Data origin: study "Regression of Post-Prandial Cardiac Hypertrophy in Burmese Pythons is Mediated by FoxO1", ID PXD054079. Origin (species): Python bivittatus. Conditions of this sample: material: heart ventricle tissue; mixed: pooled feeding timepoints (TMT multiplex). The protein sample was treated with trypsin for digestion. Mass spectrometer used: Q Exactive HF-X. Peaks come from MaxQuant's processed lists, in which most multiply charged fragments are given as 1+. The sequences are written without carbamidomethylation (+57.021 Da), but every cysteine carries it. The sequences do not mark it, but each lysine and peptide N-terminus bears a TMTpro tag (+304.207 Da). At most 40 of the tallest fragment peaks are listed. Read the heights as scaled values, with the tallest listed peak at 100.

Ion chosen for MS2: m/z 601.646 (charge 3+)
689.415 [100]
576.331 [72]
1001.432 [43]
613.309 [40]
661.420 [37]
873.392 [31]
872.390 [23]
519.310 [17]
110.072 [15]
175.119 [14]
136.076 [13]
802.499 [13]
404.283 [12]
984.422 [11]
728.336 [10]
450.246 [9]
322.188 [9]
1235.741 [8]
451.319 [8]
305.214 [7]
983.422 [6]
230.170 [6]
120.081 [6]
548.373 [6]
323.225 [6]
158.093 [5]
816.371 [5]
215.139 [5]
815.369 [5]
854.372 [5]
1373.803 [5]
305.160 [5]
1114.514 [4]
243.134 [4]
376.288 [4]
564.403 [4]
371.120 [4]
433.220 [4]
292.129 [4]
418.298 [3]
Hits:
#1 VN[Deamidated]GLIEGSDYQFR - confident, 99%
Modifications: deamidation on N2; Calculated mass: 1801.9171 Da; Precursor neutral mass: 1801.916 Da
Fragment annotation: 120.08: imm(F); 136.08: imm(Y); 158.09: y1-NH3; 175.12: y1; 215.14: internal IE-CO; 243.13: internal IE; 292.13: internal YQ; 305.16: y2-NH3; 305.21: tag ion; 322.19: y2; 376.29: a1; 404.28: b1; 433.22: y3-NH3; 450.25: y3; 519.31: b2; 576.33: b3; 613.31: y4; 661.42: a4; 689.42: b4; 728.34: y5; 802.50: b5; 815.37: y6; 816.37: y6 13C; 854.37: y7-H2O; 872.39: y7; 983.42: y8-H2O; 1001.43: y8; 1114.51: y9